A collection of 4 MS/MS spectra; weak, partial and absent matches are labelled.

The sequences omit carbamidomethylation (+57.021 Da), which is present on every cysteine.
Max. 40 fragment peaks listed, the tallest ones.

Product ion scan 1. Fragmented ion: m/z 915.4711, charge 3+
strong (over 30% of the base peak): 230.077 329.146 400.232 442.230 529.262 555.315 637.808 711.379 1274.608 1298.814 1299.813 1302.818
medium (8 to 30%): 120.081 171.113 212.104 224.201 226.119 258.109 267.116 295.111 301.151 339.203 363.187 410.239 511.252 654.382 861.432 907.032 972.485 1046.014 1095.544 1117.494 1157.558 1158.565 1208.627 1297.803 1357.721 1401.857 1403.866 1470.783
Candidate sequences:
1. [Carbamyl]-DAVLLVFANKQDLPNAMNAAEITDK 90%
Bond coverage: 10 of 24
Marked peaks:
mz,ion
363.187,y3
861.432,y8
1274.608,y12
637.808,y12++
972.485,y18++
1046.014,y19++
1095.544,y20++
1208.627,y22++
230.077,b2
329.146,b3
442.230,b4
555.315,b5
654.382,b6
1357.721,b12
1470.783,b13
301.151,a3
171.113,int AV
212.104,int PN
120.081,imm(F)

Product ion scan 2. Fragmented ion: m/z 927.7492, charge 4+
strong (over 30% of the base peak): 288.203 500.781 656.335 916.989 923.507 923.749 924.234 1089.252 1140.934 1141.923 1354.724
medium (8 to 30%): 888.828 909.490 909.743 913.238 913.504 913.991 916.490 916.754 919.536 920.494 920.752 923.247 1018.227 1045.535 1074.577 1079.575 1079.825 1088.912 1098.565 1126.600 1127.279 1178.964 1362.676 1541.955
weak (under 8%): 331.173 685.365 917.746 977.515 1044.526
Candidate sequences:
1. SSRLPDIFEAQIAGLRGQLEALQVDGGRLEAELR 60%
Marked peaks:
mz,ion
288.203,y2
500.781,y9++
977.515,y18++
1018.227,y28+++
1088.912,y30+++
1126.600,y31+++
331.173,b3
656.335,b6
916.490,b8
1045.535,b9
1354.724,b25++
1140.934,b32+++
1098.565,b10-H2O
923.247,parent-H2O++++
1089.252,y30+++ isotope

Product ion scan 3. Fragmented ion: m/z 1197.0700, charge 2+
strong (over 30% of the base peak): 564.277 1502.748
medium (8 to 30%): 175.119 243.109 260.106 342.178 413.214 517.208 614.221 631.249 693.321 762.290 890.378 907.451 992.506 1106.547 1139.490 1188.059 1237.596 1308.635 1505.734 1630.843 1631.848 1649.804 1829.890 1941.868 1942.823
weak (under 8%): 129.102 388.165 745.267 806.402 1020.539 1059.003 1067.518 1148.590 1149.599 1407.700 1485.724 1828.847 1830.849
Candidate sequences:
1. MQQENMKPQEQLTLEPYER at M+1 90%
Bond coverage: 13 of 18
Marked peaks:
mz,ion
175.119,y1
564.277,y4
693.321,y5
806.402,y6
907.451,y7
1020.539,y8
1148.590,y9
1502.748,y12
1630.843,y13
260.106,b2
388.165,b3
517.208,b4
631.249,b5
762.290,b6
890.378,b7
1828.847,b15
1485.724,y12-NH3
614.221,b5-NH3
745.267,b6-NH3
1188.059,parent-NH3++
1149.599,y9 isotope
1631.848,y13 isotope

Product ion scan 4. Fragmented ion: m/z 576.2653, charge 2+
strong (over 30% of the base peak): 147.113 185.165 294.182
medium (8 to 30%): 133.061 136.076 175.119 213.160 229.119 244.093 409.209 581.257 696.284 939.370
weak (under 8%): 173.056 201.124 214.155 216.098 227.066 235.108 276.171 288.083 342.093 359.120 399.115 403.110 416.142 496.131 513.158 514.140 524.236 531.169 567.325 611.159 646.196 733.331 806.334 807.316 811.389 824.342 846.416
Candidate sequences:
1. VIDQDGDN[Deamidated]FK 99%
Bond coverage: 8 of 9
Marked peaks:
mz,ion
147.113,y1
294.182,y2
409.209,y3
524.236,y4
581.257,y5
696.284,y6
824.342,y7
939.370,y8
213.160,b2
276.171,y2-H2O
806.334,y7-H2O
807.316,y7-NH3
185.165,a2
173.056,int DG
201.124,int ID-CO
216.098,int DQ-CO
229.119,int ID
244.093,int DQ
288.083,int DGD
359.120,int DQD
403.110,int DGDN[Deamidated]
416.142,int DQDG

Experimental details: Source organism: Homo sapiens. Proteolytic enzyme: trypsin. Dissociation method: HCD.